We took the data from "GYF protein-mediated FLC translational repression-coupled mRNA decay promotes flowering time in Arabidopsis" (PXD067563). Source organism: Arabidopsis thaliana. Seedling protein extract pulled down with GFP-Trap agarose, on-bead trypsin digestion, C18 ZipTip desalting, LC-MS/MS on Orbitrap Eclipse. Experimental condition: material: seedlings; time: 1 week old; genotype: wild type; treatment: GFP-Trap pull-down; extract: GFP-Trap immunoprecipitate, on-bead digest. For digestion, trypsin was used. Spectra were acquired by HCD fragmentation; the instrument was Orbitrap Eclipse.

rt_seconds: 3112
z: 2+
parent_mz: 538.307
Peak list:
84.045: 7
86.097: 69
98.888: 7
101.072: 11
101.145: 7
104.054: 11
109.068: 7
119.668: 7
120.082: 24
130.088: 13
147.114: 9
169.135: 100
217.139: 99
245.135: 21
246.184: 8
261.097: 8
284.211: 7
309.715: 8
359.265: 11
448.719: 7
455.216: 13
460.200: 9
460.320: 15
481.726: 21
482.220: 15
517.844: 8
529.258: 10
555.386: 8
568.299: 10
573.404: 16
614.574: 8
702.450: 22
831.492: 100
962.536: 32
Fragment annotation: y1 +K (147.114) | y2 +V (246.184) | y3 +L (359.265) | y4 +T (460.320) | y5 +L (573.404) | y6 +E (702.450) | y7 +E (831.492) | y8 +M (962.536) | b2 +LM (245.135) | y1-17 (130.088) | a2 (217.139) | immonium E-18 (84.045) | immonium L/I (86.097) | immonium M (104.054)
Peptide: LMEELTLVK
Est. probability: 0.99
Modifications: none
Chemical formula: C48H86N10O15S
Share of listed intensity explained: 59%
Bonds covered: 8 of 8
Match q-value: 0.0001
Observed mass: 1074.599 Da
Residues whose order the peaks leave open: none